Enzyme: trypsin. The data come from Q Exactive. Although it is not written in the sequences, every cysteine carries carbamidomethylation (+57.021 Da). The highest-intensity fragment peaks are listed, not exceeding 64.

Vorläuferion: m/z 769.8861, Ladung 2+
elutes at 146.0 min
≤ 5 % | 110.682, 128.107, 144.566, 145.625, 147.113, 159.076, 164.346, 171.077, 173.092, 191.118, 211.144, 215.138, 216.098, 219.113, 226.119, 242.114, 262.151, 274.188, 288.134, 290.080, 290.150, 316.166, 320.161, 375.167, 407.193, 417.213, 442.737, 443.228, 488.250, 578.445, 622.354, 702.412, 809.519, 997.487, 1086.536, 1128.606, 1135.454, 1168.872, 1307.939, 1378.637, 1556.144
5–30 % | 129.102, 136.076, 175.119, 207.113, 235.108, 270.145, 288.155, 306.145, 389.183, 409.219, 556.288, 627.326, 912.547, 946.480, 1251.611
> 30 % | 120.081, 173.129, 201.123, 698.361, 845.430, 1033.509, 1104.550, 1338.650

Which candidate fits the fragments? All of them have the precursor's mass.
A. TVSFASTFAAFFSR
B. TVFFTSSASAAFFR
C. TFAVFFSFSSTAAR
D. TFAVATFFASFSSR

Best fit: A
Series b and y, matched ions: 14 for A, 4 for B, 2 for C and 3 for D.

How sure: 99%
Peaks accounted for: 173.13 [a2], 1033.51 [y9], 1104.55 [y10], 1338.65 [y12], 845.43 [y7], 201.12 [b2], 120.08 [imm(F)], 698.36 [y6], 946.48 [y8], 207.11 [SF-CO internal], 235.11 [SF internal], 270.15 [b3-H2O], 627.33 [y5], 556.29 [y4], 409.22 [y3], 288.16 [b3], 1251.61 [y11], 306.15 [SFA internal], 175.12 [y1], 417.21 [b4-H2O], 262.15 [y2], 219.11 [FA internal], 288.13 [SFA-H2O internal], 488.25 [b5-H2O], 1086.54 [y10-H2O], 191.12 [FA-CO internal], 407.19 [FAST internal], 159.08 [AS internal], 290.15 [FAA internal], 320.16 [TFA internal]